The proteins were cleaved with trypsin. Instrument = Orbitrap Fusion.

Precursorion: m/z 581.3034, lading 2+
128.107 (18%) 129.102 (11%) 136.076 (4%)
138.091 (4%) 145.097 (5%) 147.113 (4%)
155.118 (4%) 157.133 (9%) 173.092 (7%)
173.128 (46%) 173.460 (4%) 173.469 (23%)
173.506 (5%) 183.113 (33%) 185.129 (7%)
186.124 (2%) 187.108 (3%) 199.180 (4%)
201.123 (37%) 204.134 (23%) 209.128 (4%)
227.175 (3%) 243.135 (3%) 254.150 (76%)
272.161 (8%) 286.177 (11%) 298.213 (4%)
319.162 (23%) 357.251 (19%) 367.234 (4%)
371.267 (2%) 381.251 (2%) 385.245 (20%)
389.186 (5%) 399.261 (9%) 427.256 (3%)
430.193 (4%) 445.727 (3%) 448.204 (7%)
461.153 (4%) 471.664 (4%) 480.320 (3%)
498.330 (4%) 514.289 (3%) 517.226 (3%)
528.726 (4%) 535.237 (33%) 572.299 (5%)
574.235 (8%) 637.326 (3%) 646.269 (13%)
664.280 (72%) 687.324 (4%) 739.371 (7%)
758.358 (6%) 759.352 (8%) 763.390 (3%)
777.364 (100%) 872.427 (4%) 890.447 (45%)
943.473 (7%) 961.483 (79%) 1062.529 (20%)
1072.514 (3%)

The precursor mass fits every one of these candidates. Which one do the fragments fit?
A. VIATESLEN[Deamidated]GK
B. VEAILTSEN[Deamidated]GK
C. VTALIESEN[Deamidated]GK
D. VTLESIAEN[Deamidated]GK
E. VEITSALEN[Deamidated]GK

C
How many b and y ions does each candidate match? 9 for A, 6 for B, 16 for C, 7 for D and 5 for E.

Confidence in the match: 99%
Annotated peaks: 129.102 y1-H2O; 145.097 int(TA-CO); 147.113 y1; 157.133 int(AL-CO); 173.092 int(TA); 173.128 a2; 183.113 b2-H2O; 185.129 int(AL); 186.124 y2-H2O; 187.108 y2-NH3; 199.180 int(LI-CO); 201.123 b2; 204.134 y2; 227.175 int(LI); 243.135 int(IE); 254.150 b3-H2O; 272.161 b3; 286.177 int(TAL); 298.213 int(ALI); 319.162 y3; 357.251 a4; 367.234 b4-H2O; 385.245 b4; 389.186 y7++; 399.261 int(TALI); 427.256 int(ALIE); 430.193 y4-H2O; 445.727 y8++; 448.204 y4; 461.153 int(ESEN[Deamidated]); 480.320 b5-H2O; 498.330 b5; 517.226 y5-H2O; 535.237 y5; 572.299 p-H2O++; 646.269 y6-H2O; 664.280 y6; 759.352 y7-H2O; 777.364 y7; 890.447 y8; 943.473 y9-H2O; 961.483 y9; 1062.529 y10